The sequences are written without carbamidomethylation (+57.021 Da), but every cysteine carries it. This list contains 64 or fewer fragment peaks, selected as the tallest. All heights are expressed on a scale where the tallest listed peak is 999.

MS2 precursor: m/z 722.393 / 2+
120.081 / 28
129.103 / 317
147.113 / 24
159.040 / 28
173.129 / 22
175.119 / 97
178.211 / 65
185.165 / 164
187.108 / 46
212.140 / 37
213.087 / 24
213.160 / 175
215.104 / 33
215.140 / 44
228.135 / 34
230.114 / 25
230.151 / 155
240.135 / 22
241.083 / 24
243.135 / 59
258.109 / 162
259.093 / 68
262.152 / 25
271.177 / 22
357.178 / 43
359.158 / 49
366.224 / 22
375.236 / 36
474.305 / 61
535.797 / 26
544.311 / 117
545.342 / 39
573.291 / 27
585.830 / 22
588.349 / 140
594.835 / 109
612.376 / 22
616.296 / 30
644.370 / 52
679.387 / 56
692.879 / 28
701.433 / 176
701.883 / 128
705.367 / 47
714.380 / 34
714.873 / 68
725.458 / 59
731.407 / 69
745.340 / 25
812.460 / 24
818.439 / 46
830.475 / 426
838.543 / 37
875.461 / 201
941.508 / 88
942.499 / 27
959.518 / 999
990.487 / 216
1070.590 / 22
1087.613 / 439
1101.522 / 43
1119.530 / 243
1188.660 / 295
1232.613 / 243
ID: [+42.0106]-SARKDLENLISR - 0.90
Elemental formula: C60H106N20O21; Matched intensity: 31%; Neutral mass: 1442.771 Da
Peak assignments:
ion	m/z
y1	175.119
y2	262.152
int. LEN	357.178
y3	375.236
y9-NH3++	535.797
y9++	544.311
y6-NH3	714.380
y6	731.407
y8-H2O	941.508
y8-NH3	942.499
y8	959.518
y9-NH3	1070.590
y9	1087.613

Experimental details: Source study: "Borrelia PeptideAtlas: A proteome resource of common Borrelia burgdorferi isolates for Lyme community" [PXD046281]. This one is from Borreliella burgdorferi. The sample: run type: fraction series; strain: B31-5A4; extract: total proteome, high pH reversed-phase fractionation; fraction: fraction 9.